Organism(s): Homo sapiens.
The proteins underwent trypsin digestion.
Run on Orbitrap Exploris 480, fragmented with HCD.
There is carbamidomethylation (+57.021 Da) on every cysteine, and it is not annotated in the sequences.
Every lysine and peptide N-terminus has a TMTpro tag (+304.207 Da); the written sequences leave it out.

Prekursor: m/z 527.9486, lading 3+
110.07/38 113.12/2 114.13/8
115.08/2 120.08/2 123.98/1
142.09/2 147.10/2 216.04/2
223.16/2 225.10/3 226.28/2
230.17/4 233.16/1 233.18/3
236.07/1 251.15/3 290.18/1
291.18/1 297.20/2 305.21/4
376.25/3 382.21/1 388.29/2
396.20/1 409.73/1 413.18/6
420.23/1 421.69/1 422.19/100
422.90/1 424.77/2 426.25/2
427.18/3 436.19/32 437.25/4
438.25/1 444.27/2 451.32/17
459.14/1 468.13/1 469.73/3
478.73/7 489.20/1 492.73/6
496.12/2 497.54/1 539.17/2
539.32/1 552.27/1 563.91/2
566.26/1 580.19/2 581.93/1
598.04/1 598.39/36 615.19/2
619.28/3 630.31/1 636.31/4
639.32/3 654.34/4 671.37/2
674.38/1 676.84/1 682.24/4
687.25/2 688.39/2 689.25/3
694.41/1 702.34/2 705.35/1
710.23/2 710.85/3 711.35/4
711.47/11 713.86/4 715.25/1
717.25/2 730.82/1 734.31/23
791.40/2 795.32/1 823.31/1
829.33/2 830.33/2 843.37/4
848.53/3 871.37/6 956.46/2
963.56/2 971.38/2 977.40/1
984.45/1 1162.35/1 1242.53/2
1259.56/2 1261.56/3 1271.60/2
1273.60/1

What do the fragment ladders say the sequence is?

The uncharged mass of the precursor at m/z 527.9486 (3+) is 1580.824 Da.

Starting from water plus a proton (19.018), the y series reads from the C-terminus:
y1 451.32: +432.30 = K(+304.21)
y2 598.39: +147.07 = F
y3 711.47: +113.08 = L/I
y4 848.53: +137.06 = H
y5 963.56: +115.03 = D
Difference between MH+ and the last y ion: 618.27 = unidentified residues

b ladder, starting at 1.007 for a proton, read from the N-terminus:
b1 376.25: +375.24 = A with the terminal +304.21
b2 619.28: +243.03 = Y(+79.97)
b3 734.31: +115.03 = D
b4 871.37: +137.06 = H
b5 984.45: +113.08 = L/I
Subtracting water and the last b ion from MH+: 579.37 = a gap that fits F + K(+304.21) (order open)

The matching sequence is AY(+79.97)DHLFK, which has a calculated mass of 1580.825 Da. Caveat: nothing in these steps tells L from I.

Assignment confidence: 99%
Fragment ions: 451.32 is y1, 598.39 is y2, 711.47 is y3, 848.53 is y4, 424.77 is y4++, 963.56 is y5, 376.25 is b1, 619.28 is b2, 734.31 is b3, 871.37 is b4, 436.19 is b4++, 984.45 is b5, 492.73 is b5++, 566.26 is b6++, 291.18 is y2-NH3++, 427.18 is b4-H2O++, 843.37 is a4, 956.46 is a5, 223.16 is int(HL-CO), 251.15 is int(HL), 496.12 is int(Y(+79.97)DH), 110.07 is imm H, 120.08 is imm F, 216.04 is imm Y(ph), 305.21 is whole tag